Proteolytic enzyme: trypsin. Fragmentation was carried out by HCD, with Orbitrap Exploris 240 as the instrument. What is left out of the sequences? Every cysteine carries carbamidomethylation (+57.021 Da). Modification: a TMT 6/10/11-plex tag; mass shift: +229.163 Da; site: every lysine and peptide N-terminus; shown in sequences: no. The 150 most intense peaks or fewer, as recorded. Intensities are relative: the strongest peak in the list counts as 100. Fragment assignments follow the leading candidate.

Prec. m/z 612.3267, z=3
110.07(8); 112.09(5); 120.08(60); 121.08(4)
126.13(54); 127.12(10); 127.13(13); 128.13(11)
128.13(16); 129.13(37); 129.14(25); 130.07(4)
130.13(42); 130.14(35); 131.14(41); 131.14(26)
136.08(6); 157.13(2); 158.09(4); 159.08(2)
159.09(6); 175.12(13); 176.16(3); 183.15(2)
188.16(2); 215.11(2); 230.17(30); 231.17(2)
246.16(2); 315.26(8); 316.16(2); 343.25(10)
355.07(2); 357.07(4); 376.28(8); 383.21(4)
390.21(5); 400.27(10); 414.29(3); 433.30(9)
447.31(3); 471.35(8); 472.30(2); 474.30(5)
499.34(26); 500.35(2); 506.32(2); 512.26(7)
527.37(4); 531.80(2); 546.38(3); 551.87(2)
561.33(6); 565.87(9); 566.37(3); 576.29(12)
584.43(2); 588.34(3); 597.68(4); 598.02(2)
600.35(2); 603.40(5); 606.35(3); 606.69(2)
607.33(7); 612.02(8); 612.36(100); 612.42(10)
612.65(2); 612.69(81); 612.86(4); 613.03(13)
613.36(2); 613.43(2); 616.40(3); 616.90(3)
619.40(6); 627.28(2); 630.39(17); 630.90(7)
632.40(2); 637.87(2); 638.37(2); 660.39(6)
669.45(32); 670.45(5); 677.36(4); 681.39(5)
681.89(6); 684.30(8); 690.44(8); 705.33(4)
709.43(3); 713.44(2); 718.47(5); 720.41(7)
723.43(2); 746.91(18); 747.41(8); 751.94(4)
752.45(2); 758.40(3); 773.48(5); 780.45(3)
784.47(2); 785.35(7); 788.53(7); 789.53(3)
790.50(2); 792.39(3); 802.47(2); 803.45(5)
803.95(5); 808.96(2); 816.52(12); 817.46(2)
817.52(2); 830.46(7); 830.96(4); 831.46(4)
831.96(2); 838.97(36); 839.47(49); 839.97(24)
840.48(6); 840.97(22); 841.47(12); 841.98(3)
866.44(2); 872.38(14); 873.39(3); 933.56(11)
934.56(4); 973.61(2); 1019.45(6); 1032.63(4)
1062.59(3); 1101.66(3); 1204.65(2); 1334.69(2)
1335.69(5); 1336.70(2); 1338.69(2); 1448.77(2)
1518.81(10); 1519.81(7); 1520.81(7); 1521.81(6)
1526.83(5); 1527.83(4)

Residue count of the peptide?
15 residues.

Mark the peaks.
imm H (110.07), imm R-NH3 (112.09), imm F (120.08), imm F isotope (121.08), reporter (126.13), reporter (127.12), reporter (127.13), reporter (128.13), reporter (128.13), reporter (129.13), reporter (129.14), reporter (130.13), reporter (130.14), reporter (131.14), reporter (131.14), y1-NH3 (158.09), y1 (175.12), cleaved tag (230.17), cleaved tag isotope (231.17), y2 (246.16), a1 (315.26), b1 (343.25), y3 (383.21), b2 (400.27), a3 (471.35), b3 (499.34), b3 isotope (500.35), y4 (512.26), y5 (627.28), b5 (669.45), b5 isotope (670.45), y6 (684.30), y7 (785.35), a6 (788.53), a6 isotope (789.53), b6 (816.52), b6 isotope (817.52), y8 (872.38), y8 isotope (873.39), y9 (1019.45)

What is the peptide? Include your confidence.
LGVLGFFSTGDEHAR
Probability: 0.99
Alternatives: none close
Likely interfering peptide: IMSVIKEWGTGR/3 at m/z 612.36, with y4 (390.21), b2 (474.30), b3 (561.33), y5 (576.29), b4 (660.39), y6 (705.33), b5 (773.48), y7 (1062.59)